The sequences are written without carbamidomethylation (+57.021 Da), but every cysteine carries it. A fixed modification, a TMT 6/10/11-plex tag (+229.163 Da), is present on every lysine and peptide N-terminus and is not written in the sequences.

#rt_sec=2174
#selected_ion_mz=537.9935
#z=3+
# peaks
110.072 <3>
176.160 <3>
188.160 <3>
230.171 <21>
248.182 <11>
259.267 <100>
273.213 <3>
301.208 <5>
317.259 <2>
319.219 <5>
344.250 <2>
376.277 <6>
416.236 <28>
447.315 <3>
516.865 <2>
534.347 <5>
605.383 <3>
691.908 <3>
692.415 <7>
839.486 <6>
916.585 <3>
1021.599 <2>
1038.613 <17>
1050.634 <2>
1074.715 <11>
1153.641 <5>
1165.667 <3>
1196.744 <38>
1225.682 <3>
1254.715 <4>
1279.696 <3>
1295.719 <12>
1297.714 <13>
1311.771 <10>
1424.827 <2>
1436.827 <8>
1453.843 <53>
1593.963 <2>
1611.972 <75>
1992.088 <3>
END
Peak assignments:
- 230.171: whole tag
- 273.213: a1
- 301.208: b1
- 376.277: y1
- 416.236: b2
- 447.315: y2
- 534.347: y3
- 605.383: y4
- 692.415: y5
- 839.486: y6
- 1165.667: b7
- 1196.744: y7
- 1311.771: y8
- 1611.972: parent
Peptide matches: {"AN[Deamidated]KFSASAK": 0.99}
Mods: deamidation on N2 | Formula: C64[13C]12H125N14[15N]3O20 | Mass error: -0.8 ppm | Explained intensity: 44% | Cleavages seen: 8 of 8 | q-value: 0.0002 | Protein match: Large ribosomal subunit protein uL15 (rplO, P19946) | Order not shown by the fragments: none

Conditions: Taxonomy: Bacillus subtilis PY79. Sample details: strain: PY79; material: mature spores; extract: high pH reversed-phase peptide fraction; fraction: 6. The proteins were cleaved with trypsin. Instrument | Orbitrap Fusion.